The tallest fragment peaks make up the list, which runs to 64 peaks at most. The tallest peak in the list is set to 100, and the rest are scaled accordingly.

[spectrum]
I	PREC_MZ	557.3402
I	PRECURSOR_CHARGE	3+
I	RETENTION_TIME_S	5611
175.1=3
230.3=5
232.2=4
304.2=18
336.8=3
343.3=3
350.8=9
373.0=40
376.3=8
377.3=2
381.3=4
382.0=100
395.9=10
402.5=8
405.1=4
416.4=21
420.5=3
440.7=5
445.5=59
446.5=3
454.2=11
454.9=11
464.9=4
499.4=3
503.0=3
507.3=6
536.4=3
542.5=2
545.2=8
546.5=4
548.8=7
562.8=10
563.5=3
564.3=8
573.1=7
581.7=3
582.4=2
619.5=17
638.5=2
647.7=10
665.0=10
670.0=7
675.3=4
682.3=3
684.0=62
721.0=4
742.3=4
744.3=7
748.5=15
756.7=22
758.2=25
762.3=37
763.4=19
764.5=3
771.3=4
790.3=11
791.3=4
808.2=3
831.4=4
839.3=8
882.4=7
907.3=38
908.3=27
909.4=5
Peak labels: y1 +R at 175.1 | y2 +E at 304.2 | y6 at 742.3 | y7 +P at 839.3 | y7^2 at 420.5 | b1 +[TMT6plex]-L at 343.3 | b2^2 +K[TMT6plex] at 350.8 | b3^2 +M at 416.4 | b6^2 +PPV at 562.8 | b7^2 +L at 619.5 | b8^2 +E at 684.0 | b9^2 +E at 748.5
Potential peptides:
1. [TMT6plex]-LK[TMT6plex]MPPVLEER	very high
PTMs: a TMT 6/10/11-plex tag on the N-terminus and a TMT 6/10/11-plex tag on K2; Molecular formula: C70[13C]8H134N16[15N]2O19S; Theoretical neutral mass: 1669.0002 Da; Precursor mass error: -0.9 ppm; Cleavages seen: 8 of 9; From protein: Small ribosomal subunit protein mS22 (MRPS22, P82650); Taxon: Homo sapiens; Residues whose order the peaks leave open: P5-V6

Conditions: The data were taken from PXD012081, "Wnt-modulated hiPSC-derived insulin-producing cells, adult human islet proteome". Sample organism: Homo sapiens. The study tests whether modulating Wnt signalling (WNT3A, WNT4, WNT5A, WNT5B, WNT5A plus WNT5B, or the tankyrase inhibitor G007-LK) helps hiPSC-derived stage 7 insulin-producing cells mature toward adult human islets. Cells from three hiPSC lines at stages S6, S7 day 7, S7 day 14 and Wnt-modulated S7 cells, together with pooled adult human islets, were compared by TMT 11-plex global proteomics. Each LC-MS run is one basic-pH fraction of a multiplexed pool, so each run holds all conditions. Sample conditions: run type: fraction series; material: hiPSC-derived pancreatic endocrine cells and adult pancreatic islets (mixed in TMT pool); extract: basic pH reversed-phase peptide fraction. Digestion enzyme: trypsin. For these measurements the instrument was Orbitrap Fusion and fragmentation was done by CID. MS2 resolution: low (0.5 m/z tolerance).